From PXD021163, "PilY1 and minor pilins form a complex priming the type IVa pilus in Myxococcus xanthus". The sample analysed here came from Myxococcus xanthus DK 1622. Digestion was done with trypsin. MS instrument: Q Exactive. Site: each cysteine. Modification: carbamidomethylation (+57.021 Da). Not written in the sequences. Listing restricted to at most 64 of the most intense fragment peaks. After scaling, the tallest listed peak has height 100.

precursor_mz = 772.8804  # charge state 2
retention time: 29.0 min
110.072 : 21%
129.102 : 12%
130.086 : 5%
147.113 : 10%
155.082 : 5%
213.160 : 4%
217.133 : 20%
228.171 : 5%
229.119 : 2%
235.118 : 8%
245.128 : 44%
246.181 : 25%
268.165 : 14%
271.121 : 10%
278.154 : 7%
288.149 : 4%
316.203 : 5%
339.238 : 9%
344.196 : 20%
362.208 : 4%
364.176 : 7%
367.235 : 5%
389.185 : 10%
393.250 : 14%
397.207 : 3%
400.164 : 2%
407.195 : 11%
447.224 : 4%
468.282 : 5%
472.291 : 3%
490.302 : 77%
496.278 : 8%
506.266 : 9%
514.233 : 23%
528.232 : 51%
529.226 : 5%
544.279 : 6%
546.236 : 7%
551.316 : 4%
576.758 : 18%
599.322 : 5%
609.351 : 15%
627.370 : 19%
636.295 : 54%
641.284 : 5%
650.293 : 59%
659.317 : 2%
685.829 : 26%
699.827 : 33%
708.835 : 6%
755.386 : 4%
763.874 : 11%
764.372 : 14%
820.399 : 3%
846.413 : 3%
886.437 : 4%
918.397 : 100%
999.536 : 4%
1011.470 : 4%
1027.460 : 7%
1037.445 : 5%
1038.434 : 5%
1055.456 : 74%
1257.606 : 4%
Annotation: immonium H at 110.072 | y1-H2O at 129.102 | y1-NH3 at 130.086 | y1 at 147.113 | int. PF-CO at 217.133 | y2-H2O at 228.171 | int. HP at 235.118 | int. PF at 245.128 | y2 at 246.181 | b2-NH3 at 271.121 | b2 at 288.149 | int. PFV at 344.196 | y3 at 393.250 | b3-NH3 at 400.164 | y4-H2O at 472.291 | y4 at 490.302 | b9²⁺ at 528.232 | b4 at 546.236 | b10²⁺ at 576.758 | b11-H2O²⁺ at 641.284 | b11²⁺ at 650.293 | b5 at 659.317 | b12²⁺ at 699.827 | prec-H2O²⁺ at 763.874 | prec-NH3²⁺ at 764.372 | y8 at 886.437 | b8 at 918.397 | a9 at 1027.460 | b9-H2O at 1037.445 | b9-NH3 at 1038.434 | b9 at 1055.456 | y11 at 1257.606
Plausible peptides:
* MREELGSDHPFVK (confidence 0.99)
PTMs: none
Elemental formula: C67H105N19O21S
Monoisotopic mass: 1543.7453 Da
Precursor error: +0.6 ppm
Bond coverage: 8 of 12
Source protein: Dipeptidyl-peptidase (MXAN_3774, Q1D5W7)
Precursor neutral mass: 1543.746 Da
Residues whose order the peaks leave open: M1-R2, G6-D8